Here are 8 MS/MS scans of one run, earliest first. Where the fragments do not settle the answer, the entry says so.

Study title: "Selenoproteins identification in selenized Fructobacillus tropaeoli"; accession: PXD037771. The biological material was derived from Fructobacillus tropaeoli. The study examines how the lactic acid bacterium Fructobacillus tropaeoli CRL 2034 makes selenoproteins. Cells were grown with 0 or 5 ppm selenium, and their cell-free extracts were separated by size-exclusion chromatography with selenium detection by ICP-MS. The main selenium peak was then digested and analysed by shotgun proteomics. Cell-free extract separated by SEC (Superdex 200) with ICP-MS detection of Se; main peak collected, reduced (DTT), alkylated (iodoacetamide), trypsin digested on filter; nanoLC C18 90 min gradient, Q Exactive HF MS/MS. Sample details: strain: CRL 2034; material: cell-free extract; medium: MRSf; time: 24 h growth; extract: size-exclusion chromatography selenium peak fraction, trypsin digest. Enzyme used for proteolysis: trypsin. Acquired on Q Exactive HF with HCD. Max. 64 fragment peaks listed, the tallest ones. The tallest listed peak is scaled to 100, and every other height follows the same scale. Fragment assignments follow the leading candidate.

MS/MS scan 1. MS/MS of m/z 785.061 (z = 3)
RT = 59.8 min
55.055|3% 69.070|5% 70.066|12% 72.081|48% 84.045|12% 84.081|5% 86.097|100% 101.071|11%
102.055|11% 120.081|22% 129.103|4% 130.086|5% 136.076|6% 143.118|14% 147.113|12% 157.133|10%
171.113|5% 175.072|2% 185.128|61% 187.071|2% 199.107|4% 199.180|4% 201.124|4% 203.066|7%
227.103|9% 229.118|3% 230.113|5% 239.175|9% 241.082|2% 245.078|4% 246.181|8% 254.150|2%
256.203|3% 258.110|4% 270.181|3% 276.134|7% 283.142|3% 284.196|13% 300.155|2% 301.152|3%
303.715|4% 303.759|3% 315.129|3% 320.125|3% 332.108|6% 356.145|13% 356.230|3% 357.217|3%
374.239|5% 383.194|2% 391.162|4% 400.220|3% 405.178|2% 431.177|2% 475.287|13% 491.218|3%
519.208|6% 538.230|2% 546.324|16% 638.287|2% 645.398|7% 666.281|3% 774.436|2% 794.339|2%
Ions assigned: 86.097 (Imm-L/I) | 185.128 (b2) | 72.081 (Imm-V) | 120.081 (Imm-F) | 546.324 (y5) | 143.118 (int AV-CO) | 356.145 (int PEE) | 475.287 (y4) | 284.196 (b3) | 70.066 (Imm-P) | 147.113 (y1) | 84.045 (Imm-E-H2O) | 101.071 (Imm-Q) | 102.055 (Imm-E) | 157.133 (a2) | 227.103 (int PE) | 246.181 (y2) | 276.134 (int FQ) | 645.398 (y6) | 203.066 (int SD) | 519.208 (int PEEY) | 332.108 (int SDE) | 136.076 (Imm-Y) | 171.113 (int AV) | 230.113 (int TQ) | 130.086 (y1-NH3) | 374.239 (y3) | 84.081 (Imm-K-NH3) | 129.103 (y1-H2O) | 245.078 (int DE) | 201.124 (int IS) | 258.110 (int QE) | 199.107 (int PE-CO) | 315.129 (int QEG) | 283.142 (int ATQ-H2O) | 666.281 (int PEEYF) | 400.220 (int VATQ) | 357.217 (y3-NH3) | 229.118 (int EV) | 301.152 (int ATQ) | 256.203 (a3) | 356.230 (y3-H2O) | 300.155 (int EGI) | 431.177 (int SDEV) | 405.178 (int FQE) | 175.072 (int SD-CO) | 774.436 (y7) | 187.071 (int EG) | 794.339 (int PEEYFQ)
Best candidate: IAVPEEYFQEGISDEVATQVK picked at isotope +1
Estimated confidence: 0.90
Formula: C105H162N24O37
Matched intensity: 91%
Cleavages seen: 9 of 20
Taxon: Fructobacillus tropaeoli

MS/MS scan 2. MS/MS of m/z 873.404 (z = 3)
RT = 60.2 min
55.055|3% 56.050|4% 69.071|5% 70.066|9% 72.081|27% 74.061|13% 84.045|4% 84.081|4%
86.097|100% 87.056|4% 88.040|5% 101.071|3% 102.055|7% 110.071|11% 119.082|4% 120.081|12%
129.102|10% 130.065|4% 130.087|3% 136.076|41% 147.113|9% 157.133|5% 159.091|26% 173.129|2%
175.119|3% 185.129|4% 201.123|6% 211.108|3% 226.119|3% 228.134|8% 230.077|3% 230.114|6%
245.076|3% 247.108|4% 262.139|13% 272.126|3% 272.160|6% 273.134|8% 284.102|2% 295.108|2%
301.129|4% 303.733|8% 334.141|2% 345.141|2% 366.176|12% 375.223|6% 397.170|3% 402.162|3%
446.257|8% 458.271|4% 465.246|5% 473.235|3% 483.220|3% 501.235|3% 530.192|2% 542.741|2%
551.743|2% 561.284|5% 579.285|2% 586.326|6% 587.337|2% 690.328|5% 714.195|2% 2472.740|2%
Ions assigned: 86.097 (Imm-L/I) | 136.076 (Imm-Y) | 72.081 (Imm-V) | 159.091 (Imm-W) | 262.139 (y2) | 74.061 (y1²⁺) | 366.176 (b3) | 110.071 (Imm-H) | 129.102 (y1-H2O) | 147.113 (y1) | 273.134 (int NW-CO) | 446.257 (y4) | 228.134 (int IN) | 102.055 (Imm-E) | 375.223 (y3) | 201.123 (a2) | 690.328 (y6) | 88.040 (Imm-D) | 465.246 (b4) | 157.133 (int AI-CO) | 561.284 (y5) | 84.081 (Imm-K-NH3) | 87.056 (Imm-N) | 301.129 (int NW) | 84.045 (Imm-E-H2O) | 185.129 (int AI) | 130.087 (y1-NH3) | 230.077 (int NN(deam)) | 245.076 (int ED) | 211.108 (b2-H2O) | 551.743 (b10²⁺) | 542.741 (b10-H2O²⁺) | 579.285 (b5)
Best candidate: VEHVNN(deam)GSYTAINWNDIEDALDK
Estimated confidence: 0.85
Formula: C113H168N30O42
Matched intensity: 75%
Cleavages seen: 10 of 22
Taxon: Fructobacillus tropaeoli

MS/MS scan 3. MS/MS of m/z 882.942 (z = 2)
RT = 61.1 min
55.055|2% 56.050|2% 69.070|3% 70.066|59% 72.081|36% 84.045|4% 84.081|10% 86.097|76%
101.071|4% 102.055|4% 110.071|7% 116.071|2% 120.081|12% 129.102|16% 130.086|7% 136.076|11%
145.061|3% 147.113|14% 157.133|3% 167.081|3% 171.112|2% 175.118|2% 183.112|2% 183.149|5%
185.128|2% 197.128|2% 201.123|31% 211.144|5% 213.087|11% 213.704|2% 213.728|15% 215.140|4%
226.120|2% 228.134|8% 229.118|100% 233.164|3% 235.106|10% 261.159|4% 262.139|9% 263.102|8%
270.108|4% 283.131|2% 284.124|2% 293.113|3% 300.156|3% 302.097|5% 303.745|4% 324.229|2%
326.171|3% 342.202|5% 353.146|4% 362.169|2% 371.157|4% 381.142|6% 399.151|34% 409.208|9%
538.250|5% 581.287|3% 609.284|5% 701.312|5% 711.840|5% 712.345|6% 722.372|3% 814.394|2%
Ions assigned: 229.118 (b2) | 86.097 (Imm-L/I) | 70.066 (Imm-P) | 72.081 (Imm-V) | 399.151 (int PN(deam)GE) | 201.123 (a2) | 129.102 (y1-H2O) | 147.113 (y1) | 120.081 (Imm-F) | 136.076 (Imm-Y) | 213.087 (int PN(deam)) | 84.081 (Imm-K-NH3) | 235.106 (int FD-CO) | 409.208 (y3) | 262.139 (y2) | 263.102 (int FD) | 130.086 (y1-NH3) | 712.345 (y12²⁺ 13C) | 342.202 (b3) | 211.144 (int IP) | 701.312 (y5) | 538.250 (y4) | 609.284 (int PN(deam)GEPI) | 302.097 (int N(deam)GE) | 183.149 (int IP-CO) | 711.840 (y12²⁺) | 102.055 (Imm-E) | 270.108 (int PN(deam)G) | 84.045 (Imm-E-H2O) | 293.113 (int YE) | 326.171 (int IPN(deam)) | 814.394 (y6) | 284.124 (int GEP) | 324.229 (int PII)
Best candidate: VEIPN(deam)GEPIIYEFDK picked at isotope +1
Estimated confidence: 0.90
Formula: C82H122N16O27
Matched intensity: 83%
Cleavages seen: 8 of 14
Taxon: Fructobacillus tropaeoli

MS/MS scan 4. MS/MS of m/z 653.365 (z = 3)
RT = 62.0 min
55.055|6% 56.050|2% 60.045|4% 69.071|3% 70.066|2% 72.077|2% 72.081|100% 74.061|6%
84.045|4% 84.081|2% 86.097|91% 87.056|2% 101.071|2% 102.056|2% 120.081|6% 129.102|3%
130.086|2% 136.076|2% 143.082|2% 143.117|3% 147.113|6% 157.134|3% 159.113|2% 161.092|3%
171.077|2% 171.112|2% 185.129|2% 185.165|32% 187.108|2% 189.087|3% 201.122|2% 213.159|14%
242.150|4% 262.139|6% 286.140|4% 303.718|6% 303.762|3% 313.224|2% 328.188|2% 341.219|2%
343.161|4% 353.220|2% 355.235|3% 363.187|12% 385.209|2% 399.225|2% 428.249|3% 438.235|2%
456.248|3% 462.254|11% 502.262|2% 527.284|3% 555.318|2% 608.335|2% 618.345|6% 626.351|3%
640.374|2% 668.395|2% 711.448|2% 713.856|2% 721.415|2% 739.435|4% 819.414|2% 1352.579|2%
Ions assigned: 72.081 (Imm-V) | 86.097 (Imm-L/I) | 185.165 (a2) | 213.159 (b2) | 363.187 (y3) | 462.254 (y4) | 74.061 (y1²⁺) | 147.113 (y1) | 618.345 (y6) | 262.139 (y2) | 60.045 (Imm-S) | 286.140 (int LN(deam)G) | 242.150 (int GIA) | 739.435 (b8) | 343.161 (int N(deam)GLG) | 129.102 (y1-H2O) | 161.092 (int ST-CO) | 189.087 (int ST) | 355.235 (int LGIA) | 157.134 (int IA-CO) | 143.117 (int GL-CO) | 187.108 (int VS) | 185.129 (int IA) | 87.056 (Imm-N) | 84.081 (Imm-K-NH3) | 130.086 (y1-NH3) | 341.219 (int GLGI) | 668.395 (b7) | 385.209 (b4) | 171.077 (int ST-H2O) | 819.414 (y8) | 721.415 (b8-H2O) | 159.113 (int VS-CO) | 399.225 (int LN(deam)GL) | 171.112 (int GL) | 201.122 (int VT) | 555.318 (b6) | 328.188 (b3)
Best candidate: VLN(deam)GLGIAIVSTSNGVVTDK
Estimated confidence: 0.99
Formula: C85H148N22O30
Matched intensity: 84%
Cleavages seen: 12 of 19
Taxon: Fructobacillus tropaeoli

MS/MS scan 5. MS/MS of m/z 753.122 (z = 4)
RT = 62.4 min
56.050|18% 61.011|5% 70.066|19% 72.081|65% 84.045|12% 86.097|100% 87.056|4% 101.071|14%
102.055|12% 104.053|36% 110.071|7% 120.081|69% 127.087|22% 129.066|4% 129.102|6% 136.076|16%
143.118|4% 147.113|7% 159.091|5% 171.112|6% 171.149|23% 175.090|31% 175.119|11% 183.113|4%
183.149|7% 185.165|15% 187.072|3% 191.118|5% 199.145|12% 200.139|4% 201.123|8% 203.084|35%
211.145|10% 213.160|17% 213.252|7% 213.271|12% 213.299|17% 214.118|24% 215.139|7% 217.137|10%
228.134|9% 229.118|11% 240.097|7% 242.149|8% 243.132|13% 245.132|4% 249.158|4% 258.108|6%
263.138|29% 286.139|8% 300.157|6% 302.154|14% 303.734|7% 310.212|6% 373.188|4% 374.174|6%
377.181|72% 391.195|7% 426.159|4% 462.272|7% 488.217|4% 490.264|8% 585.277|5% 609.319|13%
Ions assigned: 86.097 (Imm-L/I) | 377.181 (y7-H2O²⁺) | 120.081 (Imm-F) | 72.081 (Imm-V) | 104.053 (Imm-M) | 203.084 (b2) | 175.090 (a2) | 70.066 (Imm-P) | 213.160 (int LV) | 185.165 (int LV-CO) | 101.071 (Imm-Q) | 302.154 (b3) | 609.319 (y11²⁺) | 243.132 (int LE) | 84.045 (Imm-E-H2O) | 102.055 (Imm-E) | 229.118 (int DL) | 175.119 (y1) | 211.145 (int PL) | 217.137 (int ML-CO) | 242.149 (int LQ) | 286.139 (int VAD) | 201.123 (int DL-CO) | 215.139 (int LE-CO) | 391.195 (y3) | 183.149 (int PL-CO) | 240.097 (int QE-H2O) | 110.071 (Imm-H) | 374.174 (y3-NH3) | 300.157 (int ADL) | 171.112 (int VA) | 258.108 (int QE) | 310.212 (int PLV) | 585.277 (y5) | 373.188 (b4) | 245.132 (int ML) | 488.217 (b5) | 143.118 (int VA-CO) | 187.072 (int AD)
Best candidate: AMVADLQEQGFMLEVEPLVHSVGHSER picked at isotope +1
Estimated confidence: 0.35

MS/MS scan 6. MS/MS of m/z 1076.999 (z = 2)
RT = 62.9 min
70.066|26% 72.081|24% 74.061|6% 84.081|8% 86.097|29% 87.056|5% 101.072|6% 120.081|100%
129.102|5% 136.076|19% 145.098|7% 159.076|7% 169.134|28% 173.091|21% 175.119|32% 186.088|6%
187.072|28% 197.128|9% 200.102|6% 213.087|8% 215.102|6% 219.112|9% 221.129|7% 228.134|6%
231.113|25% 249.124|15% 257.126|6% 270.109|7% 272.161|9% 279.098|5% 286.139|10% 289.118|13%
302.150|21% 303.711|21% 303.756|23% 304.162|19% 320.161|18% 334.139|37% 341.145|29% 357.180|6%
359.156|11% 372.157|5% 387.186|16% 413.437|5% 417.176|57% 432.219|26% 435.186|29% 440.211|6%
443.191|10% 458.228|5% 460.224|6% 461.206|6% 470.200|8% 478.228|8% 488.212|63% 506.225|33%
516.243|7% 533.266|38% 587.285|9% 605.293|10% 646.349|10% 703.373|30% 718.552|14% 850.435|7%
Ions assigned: 120.081 (Imm-F) | 488.212 (b5-H2O) | 417.176 (b4-H2O) | 533.266 (y4) | 334.139 (b3) | 506.225 (b5) | 175.119 (y1) | 703.373 (y6) | 341.145 (int TQE-H2O) | 86.097 (Imm-L/I) | 435.186 (b4) | 187.072 (b2) | 432.219 (y3) | 231.113 (int FT-H2O) | 72.081 (Imm-V) | 173.091 (int TA) | 302.150 (int AFT-H2O) | 304.162 (y2) | 136.076 (Imm-Y) | 320.161 (int AFT) | 387.186 (int TAVD) | 249.124 (int FT) | 359.156 (int TQE) | 646.349 (y5) | 605.293 (b6) | 286.139 (int AVD) | 587.285 (b6-H2O) | 219.112 (int AF) | 272.161 (int TAV) | 478.228 (a5) | 516.243 (y4-NH3) | 850.435 (y7) | 221.129 (int FT-CO) | 145.098 (int TA-CO) | 159.076 (a2) | 101.072 (Imm-Q) | 215.102 (int VD) | 74.061 (Imm-T) | 279.098 (int DY)
Best candidate: DAFTAVDYYQQFGLTQER picked at isotope +1
Estimated confidence: 0.65
Lower-ranked matches: DAFTAVDYYQQ(deam)FGLTQER, probability 0.15; DAFTAVDYYQ(deam)QFGLTQER, probability 0.15
A deamidated peptide is hard to tell from a heavier isotope of the unmodified one.
Taxon: Fructobacillus tropaeoli

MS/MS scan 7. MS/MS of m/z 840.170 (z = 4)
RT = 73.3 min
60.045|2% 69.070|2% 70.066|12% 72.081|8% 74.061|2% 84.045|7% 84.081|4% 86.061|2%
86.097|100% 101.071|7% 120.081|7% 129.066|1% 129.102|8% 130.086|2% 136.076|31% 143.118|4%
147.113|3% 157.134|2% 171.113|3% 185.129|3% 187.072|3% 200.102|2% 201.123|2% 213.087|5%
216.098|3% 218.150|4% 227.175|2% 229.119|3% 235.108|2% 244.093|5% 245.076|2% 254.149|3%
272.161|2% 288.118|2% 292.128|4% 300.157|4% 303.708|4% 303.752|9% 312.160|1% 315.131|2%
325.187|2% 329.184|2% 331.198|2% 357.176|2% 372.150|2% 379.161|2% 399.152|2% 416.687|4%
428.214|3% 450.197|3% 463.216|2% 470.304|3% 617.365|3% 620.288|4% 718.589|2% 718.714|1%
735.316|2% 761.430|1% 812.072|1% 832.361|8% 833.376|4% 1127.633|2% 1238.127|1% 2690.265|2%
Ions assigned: 86.097 (Imm-L/I) | 136.076 (Imm-Y) | 70.066 (Imm-P) | 832.361 (y8) | 129.102 (y1-H2O) | 120.081 (Imm-F) | 101.071 (Imm-Q) | 84.045 (Imm-E-H2O) | 244.093 (int DQ) | 213.087 (int PD) | 416.687 (y8²⁺) | 300.157 (int AID) | 218.150 (y2) | 620.288 (y6) | 143.118 (int GL-CO) | 84.081 (Imm-K-NH3) | 292.128 (int QY) | 617.365 (b5) | 229.119 (int LD) | 450.197 (int SQYA) | 147.113 (y1) | 428.214 (int QALD) | 187.072 (int DA) | 216.098 (int SQ) | 171.113 (int GL) | 185.129 (int AI) | 245.076 (int DE) | 357.176 (int LDQ) | 235.108 (int FS) | 329.184 (y3-H2O) | 379.161 (int SQY) | 399.152 (int PDEG) | 157.134 (int AI-CO) | 463.216 (int DLFS) | 60.045 (Imm-S) | 288.118 (int SEA) | 130.086 (y1-NH3) | 200.102 (int QA) | 227.175 (int LL) | 315.131 (int DQA) | 74.061 (y1²⁺) | 201.123 (y2-NH3) | 372.150 (int DQAG) | 735.316 (y7) | 129.066 (int AG)
Best candidate: KLDLFSQYAIDASYQALDQAGLLPDEGSEAK picked at isotope +1
Estimated confidence: 0.60

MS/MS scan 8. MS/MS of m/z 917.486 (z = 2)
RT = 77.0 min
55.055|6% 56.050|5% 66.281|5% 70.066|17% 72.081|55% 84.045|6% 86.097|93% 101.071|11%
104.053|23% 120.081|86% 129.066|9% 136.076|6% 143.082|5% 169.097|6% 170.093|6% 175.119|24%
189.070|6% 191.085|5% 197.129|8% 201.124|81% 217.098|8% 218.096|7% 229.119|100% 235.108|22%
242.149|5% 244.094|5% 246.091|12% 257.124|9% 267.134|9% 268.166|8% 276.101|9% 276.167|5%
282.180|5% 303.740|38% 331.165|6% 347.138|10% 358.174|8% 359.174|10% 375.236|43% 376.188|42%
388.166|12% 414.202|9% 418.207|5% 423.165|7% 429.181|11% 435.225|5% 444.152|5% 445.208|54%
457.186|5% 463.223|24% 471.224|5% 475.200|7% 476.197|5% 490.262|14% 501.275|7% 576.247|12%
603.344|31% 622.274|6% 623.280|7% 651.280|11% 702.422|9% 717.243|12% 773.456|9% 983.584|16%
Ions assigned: 229.119 (b2) | 86.097 (Imm-L/I) | 120.081 (Imm-F) | 201.124 (a2) | 72.081 (Imm-V) | 445.208 (b4-H2O) | 375.236 (y3) | 376.188 (b3) | 603.344 (y5) | 175.119 (y1) | 463.223 (b4) | 104.053 (Imm-M) | 235.108 (int FS) | 70.066 (Imm-P) | 983.584 (y9) | 490.262 (y4) | 388.166 (int MGAQ) | 576.247 (b5-H2O) | 101.071 (Imm-Q) | 651.280 (b6) | 347.138 (int SMGA) | 257.124 (int GAQ) | 276.101 (int SMG) | 773.456 (y7) | 129.066 (int GA) | 702.422 (y6) | 358.174 (b3-H2O) | 217.098 (int FS-H2O) | 84.045 (Imm-Q-NH3) | 189.070 (int MG) | 435.225 (a4) | 282.180 (int PIA)
Best candidate: DIFSMGAQPIAVLDSLR picked at isotope +1
Estimated confidence: 0.99
Formula: C81H133N21O25S
Matched intensity: 78%
Cleavages seen: 11 of 16
Taxon: Fructobacillus tropaeoli